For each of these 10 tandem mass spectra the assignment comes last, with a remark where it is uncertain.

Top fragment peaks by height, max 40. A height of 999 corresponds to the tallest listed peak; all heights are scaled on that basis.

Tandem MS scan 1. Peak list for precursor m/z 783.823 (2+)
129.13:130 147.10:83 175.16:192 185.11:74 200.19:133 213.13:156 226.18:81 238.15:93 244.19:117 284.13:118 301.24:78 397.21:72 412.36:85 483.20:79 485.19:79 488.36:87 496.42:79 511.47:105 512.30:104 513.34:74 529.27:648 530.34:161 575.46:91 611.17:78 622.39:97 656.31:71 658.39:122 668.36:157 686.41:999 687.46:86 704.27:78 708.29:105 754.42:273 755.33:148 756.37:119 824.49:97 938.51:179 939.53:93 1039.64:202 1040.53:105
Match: ETAQTDS[+79.9663]PQPQER [fair, 70%] or ETAQT[+79.9663]DSPQPQER [speculative, 25%] or ET[+79.9663]AQTDSPQPQER [speculative, 5%]
The fragments leave the site open.
Ion assignments, taking the likeliest candidate: 529.27 y4, 754.42 y6, 1039.64 y9-H3PO4, 175.16 y1, 938.51 y8-H3PO4, 530.34 y4 iso1, 213.13 b2-H2O, 755.33 y6 iso1, 284.13 b3-H2O, 1040.53 y9-H3PO4 iso1, 939.53 y8-H3PO4 iso1, 412.36 y7-H3PO4++ or b4-H2O

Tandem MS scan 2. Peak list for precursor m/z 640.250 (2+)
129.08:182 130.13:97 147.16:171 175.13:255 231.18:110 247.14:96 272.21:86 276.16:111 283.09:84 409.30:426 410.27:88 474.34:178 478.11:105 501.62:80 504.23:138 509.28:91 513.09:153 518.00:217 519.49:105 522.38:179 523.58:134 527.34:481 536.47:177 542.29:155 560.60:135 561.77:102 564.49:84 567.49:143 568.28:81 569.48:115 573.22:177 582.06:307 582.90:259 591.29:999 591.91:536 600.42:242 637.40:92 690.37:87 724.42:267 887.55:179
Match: GSDS[+79.9663]ESDLPHR [fair, 75%] or GS[+79.9663]DSESDLPHR [speculative, 15%] or GSDSES[+79.9663]DLPHR [speculative, 10%]
The fragments leave the site open.
Ion assignments, taking the likeliest candidate: 591.29 precursor-H3PO4++, 409.30 y3, 724.42 y6, 175.13 y1, 522.38 y4, 504.23 b10-H3PO4++ or y4-H2O, 519.49 y9-H3PO4++, 637.40 y5, 410.27 y3 iso1

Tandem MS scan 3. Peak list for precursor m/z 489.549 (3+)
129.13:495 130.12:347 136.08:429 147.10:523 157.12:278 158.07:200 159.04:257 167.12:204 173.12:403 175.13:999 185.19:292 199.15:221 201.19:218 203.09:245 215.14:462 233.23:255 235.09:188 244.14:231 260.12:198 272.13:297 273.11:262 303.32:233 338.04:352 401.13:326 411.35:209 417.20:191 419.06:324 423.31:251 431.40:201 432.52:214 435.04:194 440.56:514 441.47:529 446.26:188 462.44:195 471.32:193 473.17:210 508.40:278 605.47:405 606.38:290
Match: LESDSYS[+79.9663]PPHVR [good, 90%]
Formula: C60H92N17O24P; Calculated mass: 1465.6239 Da
Ion assignments: 175.13 y1, 215.14 a2, 136.08 immonium Y, 605.47 y5, 508.40 y4, 303.32 y5++, 411.35 y3, 431.40 b8-H3PO4++

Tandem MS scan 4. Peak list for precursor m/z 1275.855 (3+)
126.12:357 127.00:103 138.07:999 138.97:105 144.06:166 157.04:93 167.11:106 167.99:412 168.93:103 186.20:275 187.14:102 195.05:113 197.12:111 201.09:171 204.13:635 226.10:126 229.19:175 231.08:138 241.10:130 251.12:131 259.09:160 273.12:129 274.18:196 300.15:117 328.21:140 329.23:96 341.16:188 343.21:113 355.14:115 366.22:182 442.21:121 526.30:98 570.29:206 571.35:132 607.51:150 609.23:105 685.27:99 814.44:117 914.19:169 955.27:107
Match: no confident match

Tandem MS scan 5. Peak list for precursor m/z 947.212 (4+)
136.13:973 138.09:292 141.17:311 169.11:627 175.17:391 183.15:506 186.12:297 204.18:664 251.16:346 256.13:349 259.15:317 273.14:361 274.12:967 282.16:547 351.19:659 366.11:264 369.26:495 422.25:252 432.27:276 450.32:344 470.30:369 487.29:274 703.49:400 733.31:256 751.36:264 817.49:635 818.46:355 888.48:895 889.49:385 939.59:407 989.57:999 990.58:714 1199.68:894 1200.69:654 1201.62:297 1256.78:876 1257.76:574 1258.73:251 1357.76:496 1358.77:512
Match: unknown

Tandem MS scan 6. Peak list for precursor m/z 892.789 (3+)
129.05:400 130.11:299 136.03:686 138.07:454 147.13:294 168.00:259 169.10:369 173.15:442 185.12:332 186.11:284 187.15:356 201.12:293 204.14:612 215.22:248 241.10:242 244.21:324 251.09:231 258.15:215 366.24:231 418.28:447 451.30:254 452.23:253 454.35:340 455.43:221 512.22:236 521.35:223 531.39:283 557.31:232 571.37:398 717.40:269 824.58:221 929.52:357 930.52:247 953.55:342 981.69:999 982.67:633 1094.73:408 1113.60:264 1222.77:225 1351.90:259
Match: SLTIRPALELQELDS[+79.9663]PDDAIGTIK isolated at M+1 [firm, 99%]
Formula: C113H192N29O43P; Calculated mass: 2674.3466 Da
Ion assignments: 981.69 b9, 982.67 b9 iso1, 418.28 y4, 173.15 a2, 1094.73 b10, 129.05 y1-H2O, 571.37 b5, 929.52 y9, 953.55 a9, 147.13 y1, 201.12 b2, 531.39 y5, 717.40 y7, 1113.60 y11-H3PO4, 1351.90 b12, 930.52 y9 iso1, 557.31 y11-H3PO4++, 1222.77 b11, 824.58 a8

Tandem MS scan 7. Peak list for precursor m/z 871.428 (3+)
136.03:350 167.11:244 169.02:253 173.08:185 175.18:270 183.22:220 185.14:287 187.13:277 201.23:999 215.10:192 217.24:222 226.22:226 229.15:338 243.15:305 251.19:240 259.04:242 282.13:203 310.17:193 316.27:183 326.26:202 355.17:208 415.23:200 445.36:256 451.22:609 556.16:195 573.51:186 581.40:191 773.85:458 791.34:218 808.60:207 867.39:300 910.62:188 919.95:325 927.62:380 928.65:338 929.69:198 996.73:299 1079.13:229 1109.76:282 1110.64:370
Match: not identified

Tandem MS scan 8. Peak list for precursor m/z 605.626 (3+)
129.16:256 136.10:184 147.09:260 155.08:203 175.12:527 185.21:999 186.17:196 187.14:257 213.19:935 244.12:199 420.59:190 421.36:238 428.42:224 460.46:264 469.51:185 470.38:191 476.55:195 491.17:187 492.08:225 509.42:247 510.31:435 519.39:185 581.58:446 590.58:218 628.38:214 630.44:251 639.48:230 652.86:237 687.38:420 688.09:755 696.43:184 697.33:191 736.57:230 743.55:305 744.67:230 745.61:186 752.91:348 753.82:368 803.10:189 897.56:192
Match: IVMPDLEPSRS[+79.9663]PTHR [good, 90%] or IVMPDLEPS[+79.9663]RSPTHR [speculative, 10%]
The fragments leave the site open.
Formula: C74H124N23O26PS; Calculated mass: 1813.8546 Da
Ion assignments, taking the likeliest candidate: 185.21 a2, 213.19 b2, 688.09 y11++, 175.12 y1, 581.58 y10-H3PO4++, 510.31 y4, 743.55 b13-H2O++, 460.46 y8-H3PO4++ or y7++, 630.44 y10++, 509.42 y8++, 652.86 b12-H3PO4++, 736.57 y12++, 492.08 b9++

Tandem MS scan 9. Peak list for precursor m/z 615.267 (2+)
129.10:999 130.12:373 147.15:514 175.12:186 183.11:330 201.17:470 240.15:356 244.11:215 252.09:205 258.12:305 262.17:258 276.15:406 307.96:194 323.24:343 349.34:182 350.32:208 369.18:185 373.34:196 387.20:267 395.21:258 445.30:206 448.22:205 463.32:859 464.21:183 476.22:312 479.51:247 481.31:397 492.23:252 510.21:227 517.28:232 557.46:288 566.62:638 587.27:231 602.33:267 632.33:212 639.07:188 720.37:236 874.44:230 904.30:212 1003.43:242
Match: KEELS[+79.9663]DSVDK [fair, 65%] or KEELSDS[+79.9663]VDK [speculative, 30%]
The fragments leave the site open.
Ion assignments, taking the likeliest candidate: 129.10 y1-H2O, 566.62 precursor-H3PO4++, 147.15 y1, 240.15 b2-H2O, 258.12 b2, 387.20 b3, 262.17 y2, 1003.43 y9-H3PO4, 874.44 y8-H3PO4, 244.11 y2-H2O, 632.33 y6-H3PO4, 448.22 y4, 373.34 y7-H3PO4++, 369.18 b3-H2O

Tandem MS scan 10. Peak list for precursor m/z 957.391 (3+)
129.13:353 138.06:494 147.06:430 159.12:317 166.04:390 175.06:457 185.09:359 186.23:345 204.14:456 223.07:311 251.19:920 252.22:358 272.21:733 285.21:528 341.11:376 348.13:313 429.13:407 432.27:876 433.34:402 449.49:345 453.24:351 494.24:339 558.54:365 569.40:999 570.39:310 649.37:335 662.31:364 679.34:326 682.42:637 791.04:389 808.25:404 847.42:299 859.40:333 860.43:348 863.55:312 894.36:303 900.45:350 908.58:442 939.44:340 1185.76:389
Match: no peptide assigned

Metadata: The sample derives from Mus musculus. The spectra were recorded on Orbitrap Fusion Lumos. Expect fragment mass errors of up to 0.5 m/z.